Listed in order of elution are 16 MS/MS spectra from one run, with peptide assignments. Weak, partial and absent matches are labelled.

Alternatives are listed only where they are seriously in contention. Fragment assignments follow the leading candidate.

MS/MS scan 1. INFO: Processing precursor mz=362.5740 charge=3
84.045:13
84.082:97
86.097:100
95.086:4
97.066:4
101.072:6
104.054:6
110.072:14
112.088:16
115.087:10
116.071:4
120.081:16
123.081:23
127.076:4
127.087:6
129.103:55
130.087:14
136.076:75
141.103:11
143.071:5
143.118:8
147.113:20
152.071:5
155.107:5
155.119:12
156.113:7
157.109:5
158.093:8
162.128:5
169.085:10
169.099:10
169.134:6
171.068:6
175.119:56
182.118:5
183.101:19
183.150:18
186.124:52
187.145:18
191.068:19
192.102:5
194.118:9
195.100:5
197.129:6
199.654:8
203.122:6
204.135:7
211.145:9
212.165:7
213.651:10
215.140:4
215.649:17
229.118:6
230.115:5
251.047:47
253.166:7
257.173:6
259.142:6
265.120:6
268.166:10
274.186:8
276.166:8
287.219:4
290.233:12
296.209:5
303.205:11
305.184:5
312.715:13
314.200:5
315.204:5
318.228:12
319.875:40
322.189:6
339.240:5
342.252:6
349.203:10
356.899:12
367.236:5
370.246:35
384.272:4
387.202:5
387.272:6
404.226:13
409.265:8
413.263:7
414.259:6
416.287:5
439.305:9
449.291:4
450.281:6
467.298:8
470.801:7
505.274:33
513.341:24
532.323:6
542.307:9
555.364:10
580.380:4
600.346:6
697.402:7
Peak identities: -
Sequences that fit: no confident match
Several fragments fit a peptide of similar m/z: KAGIPLTQTR (3+, m/z 362.22): y1+ 175.119, y2+ 276.166, b4+ 370.246, y3+ 404.226, b5+ 467.298, y4+ 505.274, b6+ 580.380

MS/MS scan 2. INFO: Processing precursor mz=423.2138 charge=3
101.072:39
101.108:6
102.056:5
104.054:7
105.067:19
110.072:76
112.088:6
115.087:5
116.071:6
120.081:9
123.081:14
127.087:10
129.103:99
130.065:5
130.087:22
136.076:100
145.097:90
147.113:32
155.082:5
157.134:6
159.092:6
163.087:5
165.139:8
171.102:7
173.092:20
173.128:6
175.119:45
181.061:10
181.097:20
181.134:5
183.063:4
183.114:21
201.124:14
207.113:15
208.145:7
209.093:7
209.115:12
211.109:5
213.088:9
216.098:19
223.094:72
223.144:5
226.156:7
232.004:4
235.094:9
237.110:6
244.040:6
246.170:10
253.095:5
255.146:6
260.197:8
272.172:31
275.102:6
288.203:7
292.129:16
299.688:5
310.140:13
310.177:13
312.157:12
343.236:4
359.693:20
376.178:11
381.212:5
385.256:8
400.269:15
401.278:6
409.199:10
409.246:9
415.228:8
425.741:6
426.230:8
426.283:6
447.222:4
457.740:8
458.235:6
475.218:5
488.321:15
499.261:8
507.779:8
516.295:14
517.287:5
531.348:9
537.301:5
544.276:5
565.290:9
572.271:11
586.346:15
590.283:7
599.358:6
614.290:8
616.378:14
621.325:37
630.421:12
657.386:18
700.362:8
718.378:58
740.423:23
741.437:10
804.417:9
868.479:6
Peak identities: -
Sequences that fit: no reliable match

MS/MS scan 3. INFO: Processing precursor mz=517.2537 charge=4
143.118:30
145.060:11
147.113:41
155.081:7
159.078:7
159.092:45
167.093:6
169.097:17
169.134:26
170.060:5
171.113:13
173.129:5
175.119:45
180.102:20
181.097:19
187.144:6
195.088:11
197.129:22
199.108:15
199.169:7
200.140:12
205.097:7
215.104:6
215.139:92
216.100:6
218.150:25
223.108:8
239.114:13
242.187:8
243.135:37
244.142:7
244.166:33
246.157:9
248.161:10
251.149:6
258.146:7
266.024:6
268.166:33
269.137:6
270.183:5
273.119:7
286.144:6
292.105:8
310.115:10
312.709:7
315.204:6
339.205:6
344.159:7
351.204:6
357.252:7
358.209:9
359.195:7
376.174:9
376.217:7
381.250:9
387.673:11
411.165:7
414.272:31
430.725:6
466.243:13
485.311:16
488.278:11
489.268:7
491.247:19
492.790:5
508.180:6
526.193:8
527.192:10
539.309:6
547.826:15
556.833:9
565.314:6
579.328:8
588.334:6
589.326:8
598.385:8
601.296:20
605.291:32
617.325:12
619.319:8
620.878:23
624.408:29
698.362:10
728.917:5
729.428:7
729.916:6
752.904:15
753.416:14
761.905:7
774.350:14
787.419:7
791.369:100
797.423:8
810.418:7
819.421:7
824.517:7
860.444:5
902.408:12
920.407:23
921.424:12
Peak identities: -
Sequences that fit: unassigned
Several fragments fit a peptide of similar m/z: SGQAKEPVEPAVLPK (3+, m/z 517.29): b2+ 145.060, y1+ 147.113, y2+ 244.166, b3+ 273.119, b4+ 344.159, y3+ 357.252, b6+ 601.296, y6+ 624.408

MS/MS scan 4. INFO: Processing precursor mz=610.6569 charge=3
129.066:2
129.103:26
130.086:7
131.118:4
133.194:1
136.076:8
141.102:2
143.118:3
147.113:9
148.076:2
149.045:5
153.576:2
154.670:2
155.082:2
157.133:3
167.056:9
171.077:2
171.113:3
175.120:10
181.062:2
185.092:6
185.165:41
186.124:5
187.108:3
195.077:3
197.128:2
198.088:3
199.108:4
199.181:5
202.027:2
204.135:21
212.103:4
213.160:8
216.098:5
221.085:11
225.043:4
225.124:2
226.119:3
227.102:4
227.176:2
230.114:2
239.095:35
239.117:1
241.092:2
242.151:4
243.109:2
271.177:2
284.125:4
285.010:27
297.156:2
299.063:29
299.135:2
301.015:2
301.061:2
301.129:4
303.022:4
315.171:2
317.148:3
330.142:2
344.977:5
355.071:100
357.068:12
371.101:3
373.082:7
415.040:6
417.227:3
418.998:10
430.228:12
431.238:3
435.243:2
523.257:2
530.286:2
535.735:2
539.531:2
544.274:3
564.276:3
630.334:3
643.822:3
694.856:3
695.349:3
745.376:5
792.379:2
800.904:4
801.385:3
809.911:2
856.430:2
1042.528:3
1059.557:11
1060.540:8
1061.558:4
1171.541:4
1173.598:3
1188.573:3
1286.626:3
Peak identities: -
Sequences that fit: no peptide assigned

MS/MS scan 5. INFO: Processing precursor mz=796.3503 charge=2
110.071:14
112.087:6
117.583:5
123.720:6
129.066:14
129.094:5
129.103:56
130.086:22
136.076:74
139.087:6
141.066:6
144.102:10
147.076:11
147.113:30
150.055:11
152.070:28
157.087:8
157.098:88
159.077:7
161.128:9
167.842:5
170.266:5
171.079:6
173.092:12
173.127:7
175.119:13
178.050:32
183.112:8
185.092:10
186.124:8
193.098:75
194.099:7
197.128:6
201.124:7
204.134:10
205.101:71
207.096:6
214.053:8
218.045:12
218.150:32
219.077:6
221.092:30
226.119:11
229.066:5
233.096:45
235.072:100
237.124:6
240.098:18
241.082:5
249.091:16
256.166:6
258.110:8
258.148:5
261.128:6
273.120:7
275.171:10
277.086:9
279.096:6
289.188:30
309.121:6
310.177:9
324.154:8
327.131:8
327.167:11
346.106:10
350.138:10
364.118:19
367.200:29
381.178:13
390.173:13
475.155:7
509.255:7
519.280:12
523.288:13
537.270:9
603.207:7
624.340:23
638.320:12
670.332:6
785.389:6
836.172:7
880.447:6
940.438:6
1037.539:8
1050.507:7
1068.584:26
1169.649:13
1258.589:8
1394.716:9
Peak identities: -
Sequences that fit: no reliable match

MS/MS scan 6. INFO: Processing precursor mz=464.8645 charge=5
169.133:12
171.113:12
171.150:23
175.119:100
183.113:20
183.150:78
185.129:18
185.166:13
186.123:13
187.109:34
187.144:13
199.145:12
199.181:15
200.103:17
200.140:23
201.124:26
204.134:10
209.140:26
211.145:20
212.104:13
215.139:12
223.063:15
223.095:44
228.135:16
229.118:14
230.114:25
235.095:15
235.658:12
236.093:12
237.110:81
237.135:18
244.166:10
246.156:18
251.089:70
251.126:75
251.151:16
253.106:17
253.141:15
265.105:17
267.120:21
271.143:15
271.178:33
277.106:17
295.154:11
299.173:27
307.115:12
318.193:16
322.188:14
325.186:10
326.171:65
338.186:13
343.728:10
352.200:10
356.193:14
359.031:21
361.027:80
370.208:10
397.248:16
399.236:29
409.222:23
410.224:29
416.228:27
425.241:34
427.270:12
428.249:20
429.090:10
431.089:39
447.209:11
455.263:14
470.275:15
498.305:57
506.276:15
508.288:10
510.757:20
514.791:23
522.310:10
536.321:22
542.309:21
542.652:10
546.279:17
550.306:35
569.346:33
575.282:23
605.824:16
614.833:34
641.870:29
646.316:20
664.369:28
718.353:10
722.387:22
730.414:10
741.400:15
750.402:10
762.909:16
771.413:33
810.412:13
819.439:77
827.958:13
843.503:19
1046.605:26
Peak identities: -
Sequences that fit: unidentified

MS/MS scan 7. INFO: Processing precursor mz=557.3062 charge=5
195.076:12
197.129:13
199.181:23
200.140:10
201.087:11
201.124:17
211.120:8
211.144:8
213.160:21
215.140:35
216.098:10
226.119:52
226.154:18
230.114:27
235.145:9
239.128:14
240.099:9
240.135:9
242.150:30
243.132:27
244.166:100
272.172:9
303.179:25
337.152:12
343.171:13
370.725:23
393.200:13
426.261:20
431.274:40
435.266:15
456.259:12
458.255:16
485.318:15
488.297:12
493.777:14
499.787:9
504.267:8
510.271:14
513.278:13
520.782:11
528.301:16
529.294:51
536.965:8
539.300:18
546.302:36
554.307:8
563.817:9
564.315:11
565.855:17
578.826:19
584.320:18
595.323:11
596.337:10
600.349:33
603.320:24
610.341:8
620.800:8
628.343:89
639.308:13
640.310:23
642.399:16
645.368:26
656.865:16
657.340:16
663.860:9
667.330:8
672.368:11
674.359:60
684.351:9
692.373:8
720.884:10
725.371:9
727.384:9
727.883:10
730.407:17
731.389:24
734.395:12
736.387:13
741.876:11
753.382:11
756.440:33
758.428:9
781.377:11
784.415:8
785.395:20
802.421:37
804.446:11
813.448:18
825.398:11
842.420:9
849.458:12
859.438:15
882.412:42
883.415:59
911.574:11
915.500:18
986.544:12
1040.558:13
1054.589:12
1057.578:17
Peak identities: -
Sequences that fit: none found

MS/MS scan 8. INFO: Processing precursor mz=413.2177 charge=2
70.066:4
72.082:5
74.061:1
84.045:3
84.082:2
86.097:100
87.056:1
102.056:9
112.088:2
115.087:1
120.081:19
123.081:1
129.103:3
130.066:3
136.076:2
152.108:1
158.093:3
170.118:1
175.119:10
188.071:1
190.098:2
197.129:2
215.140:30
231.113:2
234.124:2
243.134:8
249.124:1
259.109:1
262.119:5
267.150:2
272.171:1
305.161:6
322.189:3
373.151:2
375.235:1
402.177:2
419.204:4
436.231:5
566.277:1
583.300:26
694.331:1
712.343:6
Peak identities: -
Sequences that fit: unassigned

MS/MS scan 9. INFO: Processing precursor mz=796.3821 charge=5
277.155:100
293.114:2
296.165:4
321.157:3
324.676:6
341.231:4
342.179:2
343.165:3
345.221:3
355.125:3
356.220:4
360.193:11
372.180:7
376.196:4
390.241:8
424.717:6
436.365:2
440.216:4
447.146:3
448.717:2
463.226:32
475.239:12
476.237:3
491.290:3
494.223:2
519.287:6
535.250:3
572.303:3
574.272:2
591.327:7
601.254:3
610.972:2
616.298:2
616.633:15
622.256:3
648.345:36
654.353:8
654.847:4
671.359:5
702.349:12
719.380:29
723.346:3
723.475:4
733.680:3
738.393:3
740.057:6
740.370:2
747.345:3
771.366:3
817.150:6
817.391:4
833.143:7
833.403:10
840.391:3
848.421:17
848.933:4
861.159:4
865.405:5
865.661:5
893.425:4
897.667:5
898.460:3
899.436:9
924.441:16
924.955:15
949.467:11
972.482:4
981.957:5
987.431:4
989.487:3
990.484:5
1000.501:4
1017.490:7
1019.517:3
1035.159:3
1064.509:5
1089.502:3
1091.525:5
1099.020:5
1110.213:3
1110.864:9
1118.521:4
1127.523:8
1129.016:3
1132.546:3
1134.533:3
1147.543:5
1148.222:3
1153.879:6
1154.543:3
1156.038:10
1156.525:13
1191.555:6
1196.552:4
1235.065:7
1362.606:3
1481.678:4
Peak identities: -
Sequences that fit: none found

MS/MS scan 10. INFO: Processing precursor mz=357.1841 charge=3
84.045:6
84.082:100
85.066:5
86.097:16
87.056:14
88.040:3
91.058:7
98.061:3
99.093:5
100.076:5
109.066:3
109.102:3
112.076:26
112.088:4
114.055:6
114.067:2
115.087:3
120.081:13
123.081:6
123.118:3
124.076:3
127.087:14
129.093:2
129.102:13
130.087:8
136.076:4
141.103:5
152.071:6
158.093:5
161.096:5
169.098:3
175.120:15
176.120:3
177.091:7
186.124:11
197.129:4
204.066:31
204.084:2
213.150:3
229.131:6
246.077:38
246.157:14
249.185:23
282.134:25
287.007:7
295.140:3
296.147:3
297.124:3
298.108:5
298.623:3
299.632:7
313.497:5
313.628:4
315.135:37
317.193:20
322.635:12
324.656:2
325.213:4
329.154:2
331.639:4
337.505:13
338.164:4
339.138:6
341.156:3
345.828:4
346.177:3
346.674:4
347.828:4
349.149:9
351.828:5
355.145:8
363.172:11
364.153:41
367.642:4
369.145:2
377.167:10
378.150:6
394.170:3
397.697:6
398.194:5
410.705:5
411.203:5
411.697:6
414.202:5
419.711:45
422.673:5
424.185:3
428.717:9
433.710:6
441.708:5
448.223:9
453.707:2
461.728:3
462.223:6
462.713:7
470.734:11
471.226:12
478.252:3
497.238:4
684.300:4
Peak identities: -
Sequences that fit: unassigned

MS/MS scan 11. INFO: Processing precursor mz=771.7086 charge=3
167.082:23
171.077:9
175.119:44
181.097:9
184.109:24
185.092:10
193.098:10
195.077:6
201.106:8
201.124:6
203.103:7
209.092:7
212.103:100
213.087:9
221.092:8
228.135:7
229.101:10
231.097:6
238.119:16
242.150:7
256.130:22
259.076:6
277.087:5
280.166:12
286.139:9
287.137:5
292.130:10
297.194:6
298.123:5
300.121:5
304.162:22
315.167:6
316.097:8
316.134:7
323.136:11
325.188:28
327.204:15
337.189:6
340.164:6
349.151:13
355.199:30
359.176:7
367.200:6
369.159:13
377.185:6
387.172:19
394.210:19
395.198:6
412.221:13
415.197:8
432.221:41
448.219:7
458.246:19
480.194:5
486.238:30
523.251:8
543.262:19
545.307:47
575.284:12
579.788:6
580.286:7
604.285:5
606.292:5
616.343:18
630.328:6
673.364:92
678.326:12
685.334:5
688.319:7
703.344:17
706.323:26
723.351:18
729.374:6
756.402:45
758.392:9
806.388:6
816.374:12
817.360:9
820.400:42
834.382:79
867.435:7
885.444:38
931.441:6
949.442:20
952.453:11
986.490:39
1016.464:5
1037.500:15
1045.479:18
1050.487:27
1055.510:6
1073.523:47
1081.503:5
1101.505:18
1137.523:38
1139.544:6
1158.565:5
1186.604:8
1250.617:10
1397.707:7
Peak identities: -
Sequences that fit: no confident match

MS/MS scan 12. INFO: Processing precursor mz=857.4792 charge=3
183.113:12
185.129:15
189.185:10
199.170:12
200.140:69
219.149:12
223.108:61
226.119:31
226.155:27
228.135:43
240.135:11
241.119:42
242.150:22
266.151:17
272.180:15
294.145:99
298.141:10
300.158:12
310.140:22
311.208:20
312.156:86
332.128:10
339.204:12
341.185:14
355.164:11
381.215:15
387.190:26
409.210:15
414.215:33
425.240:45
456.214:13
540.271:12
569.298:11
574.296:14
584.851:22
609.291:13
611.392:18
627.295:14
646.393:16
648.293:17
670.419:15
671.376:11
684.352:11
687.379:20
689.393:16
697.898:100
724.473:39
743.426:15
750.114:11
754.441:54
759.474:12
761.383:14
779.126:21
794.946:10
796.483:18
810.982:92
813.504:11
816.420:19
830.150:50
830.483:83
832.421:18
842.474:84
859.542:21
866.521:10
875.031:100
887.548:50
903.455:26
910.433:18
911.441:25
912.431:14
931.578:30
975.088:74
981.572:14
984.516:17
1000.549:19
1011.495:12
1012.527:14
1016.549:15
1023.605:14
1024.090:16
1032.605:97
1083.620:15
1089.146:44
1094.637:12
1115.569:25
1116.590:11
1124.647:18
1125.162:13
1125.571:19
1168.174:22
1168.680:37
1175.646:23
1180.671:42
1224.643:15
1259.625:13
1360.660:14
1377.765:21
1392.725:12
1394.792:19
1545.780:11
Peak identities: -
Sequences that fit: no confident match

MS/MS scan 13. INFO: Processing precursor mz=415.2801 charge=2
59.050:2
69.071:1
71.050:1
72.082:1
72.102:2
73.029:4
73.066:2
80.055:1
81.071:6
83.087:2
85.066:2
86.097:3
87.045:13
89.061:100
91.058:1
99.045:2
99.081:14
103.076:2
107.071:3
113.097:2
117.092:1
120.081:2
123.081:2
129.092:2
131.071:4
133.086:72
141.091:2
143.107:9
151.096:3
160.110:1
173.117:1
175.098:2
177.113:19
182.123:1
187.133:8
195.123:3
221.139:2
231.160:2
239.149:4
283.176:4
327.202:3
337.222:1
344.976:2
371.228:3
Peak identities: -
Sequences that fit: no peptide assigned

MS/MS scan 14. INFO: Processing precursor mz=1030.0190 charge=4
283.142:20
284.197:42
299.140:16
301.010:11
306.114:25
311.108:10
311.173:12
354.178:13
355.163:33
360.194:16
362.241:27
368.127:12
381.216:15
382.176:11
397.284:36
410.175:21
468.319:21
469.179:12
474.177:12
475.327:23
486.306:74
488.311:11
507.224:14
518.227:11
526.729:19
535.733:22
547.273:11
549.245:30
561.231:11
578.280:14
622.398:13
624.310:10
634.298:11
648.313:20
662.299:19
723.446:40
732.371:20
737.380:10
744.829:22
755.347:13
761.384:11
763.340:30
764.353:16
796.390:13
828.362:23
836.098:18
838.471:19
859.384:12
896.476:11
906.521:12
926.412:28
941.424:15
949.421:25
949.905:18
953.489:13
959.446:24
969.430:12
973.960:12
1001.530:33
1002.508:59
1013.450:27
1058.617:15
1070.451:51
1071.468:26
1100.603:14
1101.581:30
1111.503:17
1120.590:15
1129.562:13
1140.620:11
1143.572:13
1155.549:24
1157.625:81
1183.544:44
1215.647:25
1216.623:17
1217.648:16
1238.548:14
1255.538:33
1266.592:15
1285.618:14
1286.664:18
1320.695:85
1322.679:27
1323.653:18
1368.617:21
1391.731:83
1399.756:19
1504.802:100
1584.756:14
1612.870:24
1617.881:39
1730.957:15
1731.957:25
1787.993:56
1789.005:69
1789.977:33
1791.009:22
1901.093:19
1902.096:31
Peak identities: -
Sequences that fit: no peptide assigned

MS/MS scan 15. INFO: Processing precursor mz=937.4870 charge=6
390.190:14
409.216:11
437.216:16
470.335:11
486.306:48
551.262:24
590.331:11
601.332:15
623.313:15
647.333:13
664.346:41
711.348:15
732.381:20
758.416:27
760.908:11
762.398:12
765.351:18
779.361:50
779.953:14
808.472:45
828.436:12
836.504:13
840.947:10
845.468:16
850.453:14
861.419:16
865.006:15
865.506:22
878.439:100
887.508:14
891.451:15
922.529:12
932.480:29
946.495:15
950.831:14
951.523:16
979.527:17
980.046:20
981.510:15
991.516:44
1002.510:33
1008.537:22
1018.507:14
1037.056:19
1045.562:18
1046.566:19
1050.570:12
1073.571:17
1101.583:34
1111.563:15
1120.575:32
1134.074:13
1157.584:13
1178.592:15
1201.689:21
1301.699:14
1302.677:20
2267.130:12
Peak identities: -
Sequences that fit: unknown

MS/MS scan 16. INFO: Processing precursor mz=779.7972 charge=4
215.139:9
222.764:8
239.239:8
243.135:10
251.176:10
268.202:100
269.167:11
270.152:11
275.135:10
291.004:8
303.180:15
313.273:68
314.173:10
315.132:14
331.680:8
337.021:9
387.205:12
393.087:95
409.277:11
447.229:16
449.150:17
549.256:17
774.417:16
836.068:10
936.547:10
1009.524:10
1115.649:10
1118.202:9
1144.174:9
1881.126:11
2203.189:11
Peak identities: -
Sequences that fit: unidentified

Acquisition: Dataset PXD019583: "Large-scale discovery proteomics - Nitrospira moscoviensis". Taxonomy: Nitrospira moscoviensis. Deep discovery proteomics of the nitrite-oxidizing bacterium Nitrospira moscoviensis grown on nitrite in a membrane bioreactor, to confirm expression of a genome-scale metabolic model. A soluble/whole-cell protein digest was split into 8 high pH reversed-phase fractions, and a membrane protein fraction was digested with five protease schemes; each was injected in duplicate. Sample conditions: strain: M-1; genome: NZ_CP011801.1; material: cells; medium: NOB mineral salts medium with nitrite; setting: membrane bioreactor, steady state; extract: membrane protein fraction (DDM solubilised). The protein sample was treated with trypsin for digestion. What were the spectra measured on? Q Exactive.